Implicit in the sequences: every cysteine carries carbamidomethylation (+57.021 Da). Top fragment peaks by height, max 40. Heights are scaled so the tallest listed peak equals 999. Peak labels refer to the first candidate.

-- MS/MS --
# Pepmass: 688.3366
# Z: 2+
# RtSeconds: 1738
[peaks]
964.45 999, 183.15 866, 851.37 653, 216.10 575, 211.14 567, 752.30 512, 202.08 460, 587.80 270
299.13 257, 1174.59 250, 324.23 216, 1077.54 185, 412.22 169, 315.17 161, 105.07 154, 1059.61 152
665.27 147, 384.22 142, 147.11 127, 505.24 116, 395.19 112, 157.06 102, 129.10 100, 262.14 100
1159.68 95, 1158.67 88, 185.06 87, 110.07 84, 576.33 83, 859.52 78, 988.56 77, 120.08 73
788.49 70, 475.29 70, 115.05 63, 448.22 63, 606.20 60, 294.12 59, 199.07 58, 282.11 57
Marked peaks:
m/z 147.11: y1
m/z 262.14: y2
m/z 448.22: y3
m/z 505.24: y4
m/z 665.27: y5
m/z 752.30: y6
m/z 851.37: y7
m/z 964.45: y8
m/z 1077.54: y9
m/z 1174.59: y10
m/z 587.80: y10^2+
m/z 202.08: b2
m/z 299.13: b3
m/z 412.22: b4
m/z 129.10: y1-18
m/z 185.06: b2-17
m/z 282.11: b3-17
m/z 395.19: b4-17
m/z 384.22: a4
m/z 183.15: int. PI-28
m/z 211.14: int. PI
m/z 324.23: int. PII
Call: SNPIIVSCGWDK - 0.99
Mods: only the fixed ones
Elemental formula: C60H94N16O19S
Precursor error: -1.1 ppm
Matched intensity: 75%
Bond coverage: 10 of 11
Protein match: Small ribosomal subunit protein RACK1 (RACK1, P63244)
Location: 161-172
Species: Homo sapiens
Precursor neutral mass: 1374.659 Da
Order not fixed by the main ion series: S1-N2

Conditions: The sample is from Homo sapiens. The sample: run type: fraction series; strain: Hep3B; material: cells; health: hepatocellular carcinoma; method: Q Exactive, data-dependent LC-MS/MS; fraction: fraction 6. The technique used to fragment the peptides was HCD.